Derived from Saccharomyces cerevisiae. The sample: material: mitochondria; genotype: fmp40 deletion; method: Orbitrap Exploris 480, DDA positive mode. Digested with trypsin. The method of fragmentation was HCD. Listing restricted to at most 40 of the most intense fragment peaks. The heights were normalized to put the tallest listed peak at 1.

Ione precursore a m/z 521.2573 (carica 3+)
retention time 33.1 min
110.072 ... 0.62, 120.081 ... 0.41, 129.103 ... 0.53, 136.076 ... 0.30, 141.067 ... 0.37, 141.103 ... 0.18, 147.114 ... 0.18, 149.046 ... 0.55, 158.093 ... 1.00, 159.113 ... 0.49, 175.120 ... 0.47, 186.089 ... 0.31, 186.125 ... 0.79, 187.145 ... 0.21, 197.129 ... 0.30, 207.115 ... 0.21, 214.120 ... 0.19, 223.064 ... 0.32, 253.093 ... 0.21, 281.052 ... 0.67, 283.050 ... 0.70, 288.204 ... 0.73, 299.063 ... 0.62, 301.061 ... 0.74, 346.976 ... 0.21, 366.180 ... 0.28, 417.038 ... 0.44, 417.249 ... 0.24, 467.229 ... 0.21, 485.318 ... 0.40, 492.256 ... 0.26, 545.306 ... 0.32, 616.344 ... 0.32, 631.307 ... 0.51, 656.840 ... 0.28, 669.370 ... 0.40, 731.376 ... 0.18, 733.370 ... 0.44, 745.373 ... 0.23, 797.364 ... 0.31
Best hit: NATLDHITNM(+15.99)IM(+15.99)R
Match probability: 90%
Competing matches: -
Chemical formula: C63H108N20O22S2 | Calculated monoisotopic mass: 1560.7388 Da | Error: +7.2 ppm | From protein: Small ribosomal subunit protein uS7m (RSM7, P47150) | Protein positions: 111-123 | Residues the ladder does not order: N1-A2, T3-I7, T8-M12
Peak labels: y1+ +R at 175.120 | y6+ at 797.364 | b2+ +NA at 186.089 | y6-CH4SO+ at 733.370 | a2+ at 158.093 | H immonium at 110.072